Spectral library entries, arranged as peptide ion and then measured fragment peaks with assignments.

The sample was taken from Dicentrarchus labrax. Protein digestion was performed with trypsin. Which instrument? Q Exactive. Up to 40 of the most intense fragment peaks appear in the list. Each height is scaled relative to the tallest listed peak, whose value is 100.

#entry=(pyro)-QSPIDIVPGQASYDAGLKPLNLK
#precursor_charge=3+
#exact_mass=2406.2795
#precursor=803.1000
mass,Abund,assignment
173.1289,8,
183.1495,19,int PI-CO
201.1237,9,int ID-CO
211.1444,7,int PI
229.1185,5,int ID
255.1448,3,
260.1974,4,y2
278.1140,5,b3-H2O
283.1404,21,int PGQ
296.1243,12,b3
325.1874,10,int PLN
326.1713,100,int PID
354.1774,10,int PGQA
374.2406,5,y3
381.2135,12,a4
409.2086,15,b4
438.2713,4,int PLNL
439.2542,6,int PIDI
441.2102,4,int PGQAS
478.2302,5,
524.2358,70,b5
566.3668,4,
584.3775,35,y5
637.3201,13,b6
712.4727,8,y6
719.3011,8,
787.9303,5,y15²⁺
827.4489,4,y16-H2O²⁺
827.9501,5,y16-NH3²⁺
836.4581,36,y16²⁺
882.5778,8,y8
885.9911,12,y17²⁺
953.6152,13,y9
1068.6431,11,y10
1088.5403,5,
1231.7056,7,y11
1318.7382,11,y12
1389.7765,7,y13
1542.7212,4,
1672.9081,4,
Match probability: 0.99

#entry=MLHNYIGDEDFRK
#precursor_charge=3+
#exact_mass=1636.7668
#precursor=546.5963
mass,Abund,assignment
120.0810,20,imm. F
129.1024,30,y1-H2O
130.0864,14,y1-NH3
136.0759,42,imm. Y
147.1129,16,y1
172.1155,20,
175.1189,17,
185.1649,100,
197.1284,12,
213.1598,81,
217.1370,33,a2
244.0932,15,
250.1185,12,
251.1505,15,
252.1092,29,
316.1550,14,
322.1872,36,
382.1902,20,b3
415.1720,19,int HNY
450.2824,68,y3
493.2266,12,
496.2328,23,b4
521.2513,19,
528.2567,11,int LHNY
565.3100,23,y4
631.2992,15,a5
634.3361,21,
659.2968,48,b5
664.2729,18,
665.2740,32,
666.2728,54,
694.3536,23,y5
738.3042,26,
764.3427,27,
765.3420,36,
848.4255,16,
866.3994,92,y7
877.4263,18,
878.4275,50,
979.4813,16,y8
Match probability: 0.99

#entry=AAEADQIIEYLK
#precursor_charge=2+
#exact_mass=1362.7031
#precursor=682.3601
mass,Abund,assignment
102.0554,40,imm. E
115.0869,72,a2
120.0810,15,
129.1024,17,y1-H2O
130.0864,16,y1-NH3
136.0757,19,imm. Y
143.0815,100,b2
147.1127,33,y1
155.0815,9,
173.0921,21,int AE-CO
175.1191,12,
201.0870,34,int AE
213.0871,9,
243.1342,9,int IE
244.0928,20,int DQ
260.1969,21,y2
272.1240,42,b3
298.1036,14,
315.1294,14,int ADQ
356.2176,9,int IIE
357.1767,11,int DQI
406.1969,15,int IEY
423.2597,32,y3
426.1615,11,
428.2143,9,int ADQI
463.2533,12,
534.2919,10,y4-H2O
552.3029,40,y4
572.3510,9,
643.3882,30,
665.3864,50,y5
758.4148,34,
778.4700,33,y6
788.3199,9,
887.4585,21,
889.5074,11,y7-NH3
906.5298,14,y7
958.4944,17,
1021.5554,32,y8
1092.5929,27,y9
Match probability: 0.99

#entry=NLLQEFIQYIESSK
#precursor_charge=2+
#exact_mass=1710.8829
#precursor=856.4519
mass,Abund,assignment
120.0809,20,imm. F
129.1023,14,y1-H2O
131.1177,13,
136.0756,15,imm. Y
141.1026,8,
147.1126,14,y1
155.1176,10,
183.1128,19,
200.1392,100,a2
201.1231,12,
225.1227,8,
228.1343,63,b2
242.1500,28,int LQ
258.1082,15,int QE
282.1819,8,
321.1768,16,y3
323.2074,9,b3-H2O
341.2175,55,b3
371.1920,13,int LQE
405.1782,9,int QEF
432.2087,12,y4-H2O
450.2185,24,y4
466.2644,8,
563.3034,25,y5
663.3117,9,
707.8170,8,
726.3642,23,y6
764.3578,8,
787.0953,8,
836.4158,9,y7-H2O
837.4002,11,y7-NH3
854.4268,25,y7
967.5099,26,y8
1046.5493,12,
1114.5776,20,y9
1160.5885,8,
1243.6190,39,y10
1354.6593,11,y11-NH3
1371.6769,18,y11
1484.7725,8,y12
Match probability: 0.99

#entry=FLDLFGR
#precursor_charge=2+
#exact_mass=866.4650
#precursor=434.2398
mass,Abund,assignment
70.0659,3,
72.0815,3,
84.0451,2,
84.0814,2,
86.0970,45,imm. L/I
87.4522,1,
92.4857,2,
98.9847,3,
102.0555,1,
112.0873,1,imm. R-NH3
120.0810,100,imm. F
129.1023,3,
130.0649,2,
130.0864,3,
136.0755,2,
144.5636,1,
147.1127,3,
158.0925,3,y1-NH3
172.1082,1,
175.1188,6,y1
201.1234,3,int LD-CO
210.9495,1,
215.1137,3,y2-NH3
217.2202,2,
229.1181,4,int LD
232.1403,3,y2
233.1648,42,a2
247.1075,2,
261.1595,6,b2
303.2019,2,
338.1450,2,
349.1833,1,
362.1824,4,y3-NH3
376.1860,3,b3
379.2087,10,y3
451.2302,1,
492.2931,21,y4
590.2917,2,y5-NH3
607.3195,35,y5
720.4041,5,y6
Match probability: 0.99